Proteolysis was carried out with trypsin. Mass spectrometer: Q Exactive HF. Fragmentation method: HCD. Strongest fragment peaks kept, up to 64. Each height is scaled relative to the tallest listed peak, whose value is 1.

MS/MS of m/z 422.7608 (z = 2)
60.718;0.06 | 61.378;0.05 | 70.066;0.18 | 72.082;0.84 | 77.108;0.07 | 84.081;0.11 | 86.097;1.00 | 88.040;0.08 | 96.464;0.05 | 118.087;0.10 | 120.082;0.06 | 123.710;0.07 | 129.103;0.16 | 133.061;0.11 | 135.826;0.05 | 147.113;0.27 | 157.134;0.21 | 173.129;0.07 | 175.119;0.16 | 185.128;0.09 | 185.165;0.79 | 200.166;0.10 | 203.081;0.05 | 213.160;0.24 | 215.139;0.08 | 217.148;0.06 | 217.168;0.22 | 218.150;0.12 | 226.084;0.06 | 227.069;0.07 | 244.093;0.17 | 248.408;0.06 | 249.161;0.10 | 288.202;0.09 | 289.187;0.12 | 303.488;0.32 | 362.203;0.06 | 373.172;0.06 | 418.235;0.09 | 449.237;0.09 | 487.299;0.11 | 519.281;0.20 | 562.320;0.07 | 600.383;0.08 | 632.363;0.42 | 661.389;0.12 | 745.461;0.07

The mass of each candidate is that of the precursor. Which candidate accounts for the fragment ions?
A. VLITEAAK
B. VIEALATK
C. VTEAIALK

It is A, VLITEAAK. Matches among the b and y ions: 7 for A, 3 for B and 1 for C.

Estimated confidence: high
Labelled peaks: 86.097 imm. L/I, 72.082 imm. V, 185.165 a2, 632.363 y6, 147.113 y1, 213.160 b2, 519.281 y5, 129.103 y1-H2O, 218.150 y2, 289.187 y3, 84.081 imm. K-NH3, 418.235 y4, 215.139 int(IT), 373.172 int(TEAA)